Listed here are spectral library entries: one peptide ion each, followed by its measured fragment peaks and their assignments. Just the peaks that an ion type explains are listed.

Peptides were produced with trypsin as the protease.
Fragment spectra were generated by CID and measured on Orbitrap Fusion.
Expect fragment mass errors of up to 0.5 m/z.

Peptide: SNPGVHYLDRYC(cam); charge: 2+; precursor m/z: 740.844
281.16 13 b(3)-H2O
342.14 7 y(2)
427.29 7 a(5)
438.09 8 b(5)-NH3
498.10 11 y(3)
640.45 100 y(10)++
652.06 9 b(11)++
726.37 22 y(5)
731.59 31 precursor-H2O++
889.26 13 y(6)
1026.49 17 y(7)
1027.52 14 y(7) iso1
Reliability: almost certain, 99%

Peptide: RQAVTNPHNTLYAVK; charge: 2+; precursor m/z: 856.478
560.43 48 b(10)++
670.45 54 b(6)
698.62 100 b(12)++
733.82 60 b(13)++
783.68 63 b(14)++
904.52 28 b(8)
1042.57 21 y(9)
Reliability: almost certain, 98%

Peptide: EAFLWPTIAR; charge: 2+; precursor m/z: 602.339
330.11 6 b(3)-H2O
348.08 16 b(3)
433.27 4 a(4)
443.22 15 b(4)-H2O
461.30 16 b(4)
502.47 7 y(8)++
557.37 100 y(5)
558.31 24 y(5) iso1
593.27 11 precursor-H2O++
619.35 6 a(5)
629.36 21 b(5)-H2O
647.34 24 b(5)
648.27 8 b(5) iso1
743.46 43 y(6)
744.45 16 b(6)
856.55 13 y(7)
857.43 6 y(7) iso1
Reliability: almost certain, 99%

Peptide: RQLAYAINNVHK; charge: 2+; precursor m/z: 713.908
611.47 17 y(5)
640.97 51 b(11)++
703.39 17 b(6)
705.18 100 precursor-H2O++
795.45 14 y(7)
816.58 21 b(7)
1012.56 16 y(9)-NH3
1044.46 20 b(9)
1143.62 88 b(10)
1144.72 49 b(10) iso1
1280.64 14 b(11)
Reliability: almost certain, 99%

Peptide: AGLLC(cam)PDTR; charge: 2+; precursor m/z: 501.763
242.13 30 b(3)
276.20 25 y(2)
327.29 23 a(4)
355.22 31 b(4)
356.16 6 b(4) iso1
381.29 18 y(6)++
437.87 21 y(7)++
466.36 5 y(8)++
470.23 6 y(4)-H2O
487.29 13 a(5)
488.27 77 y(4)
489.31 17 y(4) iso1
492.96 10 precursor-H2O++
515.29 23 b(5)
516.39 5 b(5) iso1
648.26 100 y(5)
649.24 28 y(5) iso1
727.36 17 b(7)
728.39 4 b(7) iso1
761.38 26 y(6)
762.33 9 y(6) iso1
Reliability: almost certain, 99%

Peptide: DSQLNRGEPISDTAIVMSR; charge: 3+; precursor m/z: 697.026
393.23 35 y(3)
450.90 15 b(8)++
492.25 64 y(4)
493.16 17 y(4) iso1
556.23 39 b(10)++
595.60 100 y(11)++
605.43 75 y(5)
606.33 30 y(5) iso1
676.42 33 y(6)
679.44 16 y(13)-H2O++
743.05 75 b(14)++
790.57 22 b(15)-H2O++
799.70 46 b(15)++
823.86 17 y(15)++
900.45 61 b(8)
901.41 34 b(8) iso1
914.78 24 b(17)++
979.61 31 y(9)
980.54 16 y(9) iso1
Reliability: almost certain, 99%